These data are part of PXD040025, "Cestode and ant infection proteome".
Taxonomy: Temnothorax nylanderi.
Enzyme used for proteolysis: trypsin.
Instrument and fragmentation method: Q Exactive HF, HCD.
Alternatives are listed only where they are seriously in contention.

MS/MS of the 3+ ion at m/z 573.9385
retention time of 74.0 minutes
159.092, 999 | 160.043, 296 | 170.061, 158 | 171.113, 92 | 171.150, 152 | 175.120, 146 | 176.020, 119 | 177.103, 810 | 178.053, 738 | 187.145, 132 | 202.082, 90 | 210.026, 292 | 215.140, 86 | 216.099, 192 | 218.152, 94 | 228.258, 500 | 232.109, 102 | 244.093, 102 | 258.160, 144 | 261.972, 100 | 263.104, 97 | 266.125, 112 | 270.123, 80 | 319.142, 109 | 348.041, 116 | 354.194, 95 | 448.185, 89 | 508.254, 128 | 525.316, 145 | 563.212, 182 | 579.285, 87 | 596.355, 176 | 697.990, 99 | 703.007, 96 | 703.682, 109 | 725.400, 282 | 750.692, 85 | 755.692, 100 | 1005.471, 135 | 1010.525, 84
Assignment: (+57.02)-FNEDFDGLEAGHIAK
Confidence in the match: 70%
Next best: other (30%)
Assignments:
177.103 a1+
725.400 y7+
563.212 b4+
596.355 y6+
525.316 y5+
266.125 int. AGH
319.142 b2+
354.194 y7-H2O++
218.152 y2+
448.185 b3+
1010.525 y10+